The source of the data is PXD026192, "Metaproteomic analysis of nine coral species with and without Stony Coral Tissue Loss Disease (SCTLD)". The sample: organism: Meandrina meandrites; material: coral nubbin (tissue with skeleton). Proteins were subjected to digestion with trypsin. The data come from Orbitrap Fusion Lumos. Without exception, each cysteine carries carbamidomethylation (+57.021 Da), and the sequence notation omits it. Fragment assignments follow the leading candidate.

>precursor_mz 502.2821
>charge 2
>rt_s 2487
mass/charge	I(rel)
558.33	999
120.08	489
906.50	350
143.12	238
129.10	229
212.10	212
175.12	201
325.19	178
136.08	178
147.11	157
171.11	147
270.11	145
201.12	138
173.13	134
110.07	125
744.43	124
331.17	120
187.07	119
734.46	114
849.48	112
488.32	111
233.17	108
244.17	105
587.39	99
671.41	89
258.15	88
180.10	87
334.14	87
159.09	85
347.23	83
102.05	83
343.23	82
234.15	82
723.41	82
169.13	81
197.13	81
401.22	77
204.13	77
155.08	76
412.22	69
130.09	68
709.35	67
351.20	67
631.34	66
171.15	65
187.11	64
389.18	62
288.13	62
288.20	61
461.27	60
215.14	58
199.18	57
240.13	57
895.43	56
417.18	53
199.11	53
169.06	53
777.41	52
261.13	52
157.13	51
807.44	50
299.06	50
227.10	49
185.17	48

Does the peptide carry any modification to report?
Negative.

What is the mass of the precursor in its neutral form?
Multiplying (m/z − 1.00728) by 2 gives a neutral mass of 1002.550 Da.

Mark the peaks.
m/z 120.08: imm(F)
m/z 906.50: y8
m/z 175.12: y1
m/z 270.11: b3
m/z 734.46: y6
m/z 849.48: y7
m/z 488.32: y4
m/z 587.39: y5
m/z 155.08: b2
m/z 389.18: a4
m/z 417.18: b4

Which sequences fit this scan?
PGDFVLTVR
Match confidence: very strong